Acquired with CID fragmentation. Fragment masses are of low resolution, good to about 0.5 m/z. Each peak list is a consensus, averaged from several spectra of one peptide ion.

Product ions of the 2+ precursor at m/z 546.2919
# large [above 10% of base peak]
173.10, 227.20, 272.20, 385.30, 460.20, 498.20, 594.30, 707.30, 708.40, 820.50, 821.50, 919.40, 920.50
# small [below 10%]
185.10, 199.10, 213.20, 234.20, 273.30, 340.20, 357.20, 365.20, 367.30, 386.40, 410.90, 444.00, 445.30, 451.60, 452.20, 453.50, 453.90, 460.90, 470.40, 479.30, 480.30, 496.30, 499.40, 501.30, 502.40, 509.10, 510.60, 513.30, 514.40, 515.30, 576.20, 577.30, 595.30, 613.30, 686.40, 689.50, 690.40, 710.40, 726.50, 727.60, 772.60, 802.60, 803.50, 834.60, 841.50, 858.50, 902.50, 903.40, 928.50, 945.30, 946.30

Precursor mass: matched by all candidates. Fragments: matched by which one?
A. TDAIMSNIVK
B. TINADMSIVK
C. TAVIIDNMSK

Candidate C, TAVIIDNMSK.

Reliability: 99%
Identified fragments:
* 173.10 = b2
* 234.20 = y2
* 272.20 = b3
* 357.20 = a4
* 365.20 = y3
* 367.30 = b4-H2O
* 385.30 = b4
* 386.40 = b4+i
* 460.20 = y8²⁺
* 470.40 = a5
* 479.30 = y4
* 498.20 = b5
* 499.40 = b5+i
* 594.30 = y5
* 613.30 = b6
* 689.50 = y6-H2O
* 707.30 = y6
* 708.40 = y6+i
* 820.50 = y7
* 821.50 = y7+i
* 841.50 = b8-NH3
* 858.50 = b8
* 919.40 = y8
* 920.50 = y8+i